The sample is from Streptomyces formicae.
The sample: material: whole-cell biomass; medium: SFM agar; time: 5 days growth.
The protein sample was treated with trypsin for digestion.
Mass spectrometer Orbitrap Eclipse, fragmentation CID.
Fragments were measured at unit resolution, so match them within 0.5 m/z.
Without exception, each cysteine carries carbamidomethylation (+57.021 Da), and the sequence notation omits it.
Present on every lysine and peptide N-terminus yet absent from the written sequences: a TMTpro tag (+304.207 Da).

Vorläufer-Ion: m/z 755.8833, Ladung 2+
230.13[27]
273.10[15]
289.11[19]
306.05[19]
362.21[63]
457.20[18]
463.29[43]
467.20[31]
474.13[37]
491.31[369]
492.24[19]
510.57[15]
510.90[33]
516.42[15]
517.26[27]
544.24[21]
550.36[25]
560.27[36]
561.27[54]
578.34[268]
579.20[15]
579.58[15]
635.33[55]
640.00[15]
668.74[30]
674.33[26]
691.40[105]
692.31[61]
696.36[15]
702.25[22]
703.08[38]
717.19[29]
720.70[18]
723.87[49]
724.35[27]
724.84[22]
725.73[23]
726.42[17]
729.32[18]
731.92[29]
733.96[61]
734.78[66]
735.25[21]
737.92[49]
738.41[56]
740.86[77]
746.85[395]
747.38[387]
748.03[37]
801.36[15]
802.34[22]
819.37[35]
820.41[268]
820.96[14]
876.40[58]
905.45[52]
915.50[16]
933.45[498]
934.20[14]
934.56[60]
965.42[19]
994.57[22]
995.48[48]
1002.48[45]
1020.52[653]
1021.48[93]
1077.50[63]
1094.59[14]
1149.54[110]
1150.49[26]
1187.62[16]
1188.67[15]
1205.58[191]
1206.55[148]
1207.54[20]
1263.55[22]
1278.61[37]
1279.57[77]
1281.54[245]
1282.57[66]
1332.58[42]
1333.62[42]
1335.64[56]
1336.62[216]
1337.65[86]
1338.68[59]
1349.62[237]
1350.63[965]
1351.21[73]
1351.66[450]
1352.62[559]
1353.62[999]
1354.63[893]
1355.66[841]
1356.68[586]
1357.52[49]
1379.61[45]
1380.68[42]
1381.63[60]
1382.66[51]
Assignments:
1020.52 → y10
933.45 → y9
746.85 → prec-18(2+)
491.31 → b2 or y4
578.34 → b3 or y5
820.41 → b6
1336.62 → b11
1205.58 → b10
1206.55 → b10 iso1
1149.54 → y11
691.40 → y6
1021.48 → y10 iso1
1337.65 → b11 iso1
362.21 → b1
1077.50 → b9
692.31 → b5
876.40 → y8
635.33 → b4
463.29 → a2
819.37 → y7
467.20 → y9(2+)
1150.49 → y11 iso1
550.36 → a3
1187.62 → b10-18
Candidate peptides:
* GESGGQISGQMR 0.99
Calculated mass: 1509.7530 Da
Share of listed intensity explained: 32%
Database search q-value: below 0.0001
Protein: Valine--tRNA ligase (valS, A0A291Q8K4)
Measured neutral mass: 1509.752 Da
Order not shown by the fragments: I7-G9